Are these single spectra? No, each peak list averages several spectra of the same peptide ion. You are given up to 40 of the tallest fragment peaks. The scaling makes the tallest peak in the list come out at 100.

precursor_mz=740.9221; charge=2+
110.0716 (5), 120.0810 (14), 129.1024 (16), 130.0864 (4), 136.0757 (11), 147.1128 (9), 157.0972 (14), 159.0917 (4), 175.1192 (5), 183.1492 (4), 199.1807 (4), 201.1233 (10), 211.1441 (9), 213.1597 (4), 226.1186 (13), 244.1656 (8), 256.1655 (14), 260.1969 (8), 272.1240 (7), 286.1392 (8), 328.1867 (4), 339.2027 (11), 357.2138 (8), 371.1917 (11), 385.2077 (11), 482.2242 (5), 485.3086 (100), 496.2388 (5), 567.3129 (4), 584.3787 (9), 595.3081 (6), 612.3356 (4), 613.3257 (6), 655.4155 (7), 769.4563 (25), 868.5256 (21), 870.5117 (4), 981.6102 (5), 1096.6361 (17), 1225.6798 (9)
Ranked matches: {"VGVEN[+0.9840]LVNAVPQLK": "99%"}
Modified residues: deamidation on N5
Calculated monoisotopic mass: 1479.8297 Da
Explained intensity: 75%
Bond coverage: 11 of 13
Order not fixed by the main ion series: V1-G2, P11-Q12
Fragment assignments:
129.1024 → a2
130.0864 → y1-NH3
147.1128 → y1
157.0972 → b2
213.1597 → int. LV
226.1186 → int. PQ
256.1655 → b3
260.1969 → y2
286.1392 → int. GVE
328.1867 → int. N[+0.9840]LV
339.2027 → int. PQL
357.2138 → a4
385.2077 → b4
482.2242 → b5-H2O
485.3086 → y4
584.3787 → y5
595.3081 → b6-H2O
613.3257 → b6
655.4155 → y6
769.4563 → y7
868.5256 → y8
981.6102 → y9
1096.6361 → y10
1225.6798 → y11

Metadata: The sample comes from Escherichia coli. The spectra were recorded with HCD fragmentation.